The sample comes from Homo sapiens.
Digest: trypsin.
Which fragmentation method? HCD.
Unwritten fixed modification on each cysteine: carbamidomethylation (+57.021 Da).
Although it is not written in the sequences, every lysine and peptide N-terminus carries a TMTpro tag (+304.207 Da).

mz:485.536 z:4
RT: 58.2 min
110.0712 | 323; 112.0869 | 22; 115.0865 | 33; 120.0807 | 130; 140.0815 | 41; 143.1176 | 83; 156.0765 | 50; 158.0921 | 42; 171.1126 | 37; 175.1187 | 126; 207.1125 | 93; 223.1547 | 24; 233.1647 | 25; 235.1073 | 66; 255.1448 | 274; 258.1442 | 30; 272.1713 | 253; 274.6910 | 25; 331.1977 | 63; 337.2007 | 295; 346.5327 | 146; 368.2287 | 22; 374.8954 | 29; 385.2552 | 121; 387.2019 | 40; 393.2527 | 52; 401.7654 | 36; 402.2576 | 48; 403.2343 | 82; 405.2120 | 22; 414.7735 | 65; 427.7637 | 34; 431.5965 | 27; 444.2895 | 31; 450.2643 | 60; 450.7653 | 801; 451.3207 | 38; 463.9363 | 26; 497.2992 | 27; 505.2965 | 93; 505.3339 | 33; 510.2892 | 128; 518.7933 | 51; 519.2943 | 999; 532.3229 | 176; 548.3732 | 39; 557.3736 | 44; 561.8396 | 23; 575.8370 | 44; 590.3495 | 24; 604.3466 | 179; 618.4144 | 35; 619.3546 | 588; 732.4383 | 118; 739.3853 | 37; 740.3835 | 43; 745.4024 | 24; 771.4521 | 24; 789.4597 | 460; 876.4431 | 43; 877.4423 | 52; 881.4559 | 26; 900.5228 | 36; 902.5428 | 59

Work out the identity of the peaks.
519.2943: b6^2
450.7653: b5^2
619.3546: y5
789.4597: y7
110.0712: imm. H
255.1448: y2-NH3
272.1713: y2
604.3466: b8^2
532.3229: y4
346.5327: b6^3
120.0807: imm. F
510.2892: b6-H2O^2
175.1187: y1
385.2552: y3
732.4383: y6
207.1125: internal SF-CO
143.1176: internal IG-CO
403.2343: b8^3
235.1073: internal SF
902.5428: y8
393.2527: b4^2
575.8370: b7^2
557.3736: b2-NH3
158.0921: y1-NH3
171.1126: internal IG
900.5228: b5
258.1442: internal GIS
771.4521: y7-H2O
112.0869: imm. R-NH3
368.2287: y3-NH3
405.2120: internal GISF

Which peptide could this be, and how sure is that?
RLPNN(+0.98)HIGISFIPR
Probability: 85%
Other possibilities: RLPN(+0.98)NHIGISFIPR, 10%
Localization is not certain.

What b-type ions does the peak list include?
b4, b5, b6, b7 and b8.

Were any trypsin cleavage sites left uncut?
Yes; the enzyme missed 1, after R1.

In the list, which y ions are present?
y1, y2, y3, y4, y5, y6, y7 and y8.

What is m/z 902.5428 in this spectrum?
Ion: y8. m/z: 902.5428. Corresponds to the last 8 residues (IGISFIPR), charge 1+.